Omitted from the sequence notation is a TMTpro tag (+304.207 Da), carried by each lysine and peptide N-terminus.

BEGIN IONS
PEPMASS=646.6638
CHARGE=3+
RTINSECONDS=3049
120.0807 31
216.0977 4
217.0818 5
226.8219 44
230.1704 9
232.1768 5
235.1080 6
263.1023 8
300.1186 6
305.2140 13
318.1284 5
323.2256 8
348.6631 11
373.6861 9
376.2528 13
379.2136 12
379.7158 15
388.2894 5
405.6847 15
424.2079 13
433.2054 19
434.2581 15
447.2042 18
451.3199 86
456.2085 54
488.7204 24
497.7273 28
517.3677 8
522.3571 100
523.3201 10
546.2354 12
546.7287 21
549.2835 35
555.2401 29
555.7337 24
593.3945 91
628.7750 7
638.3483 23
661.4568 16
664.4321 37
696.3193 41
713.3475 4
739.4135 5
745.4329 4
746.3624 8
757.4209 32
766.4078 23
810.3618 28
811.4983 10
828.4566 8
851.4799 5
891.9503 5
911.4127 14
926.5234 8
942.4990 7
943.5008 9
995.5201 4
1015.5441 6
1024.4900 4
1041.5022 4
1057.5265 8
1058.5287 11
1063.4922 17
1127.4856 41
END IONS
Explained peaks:
120.0807  F immonium
216.0977  int. NT
217.0818  int. TD
235.1080  int. DF-CO
263.1023  int. DF
300.1186  int. TTD-H2O
305.2140  intact tag
318.1284  int. TTD
434.2581  b1
451.3199  y1
522.3571  y2
549.2835  b2
593.3945  y3
664.4321  y4
696.3193  b3
746.3624  b4-CH4SO
810.3618  b4
811.4983  y5
911.4127  b5
926.5234  y6
1063.4922  b7-CH4SO
1127.4856  b7
Candidate: EDM[+15.9949]NTTDFAAAK, very high, 99%
Modifications: oxidation on M3
Elemental formula: C70[13C]14H134N16[15N]4O29S
Intensity explained: 51%
Backbone bonds with an ion: 11 of 11
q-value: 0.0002
Taxon: Bdellovibrio bacteriovorus
Measured neutral mass: 1936.970 Da
Residues whose order the peaks leave open: none

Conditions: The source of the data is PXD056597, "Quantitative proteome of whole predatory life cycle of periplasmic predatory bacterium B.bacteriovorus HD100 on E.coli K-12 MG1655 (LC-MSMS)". Sample origin: Bdellovibrio bacteriovorus HD100. Sample conditions: strain: HD100 and K-12 MG1655; material: cell pellet; genotype: wild type; medium: Ca/HEPES buffer. Protein digestion was performed with trypsin. Spectra from Orbitrap Fusion Lumos.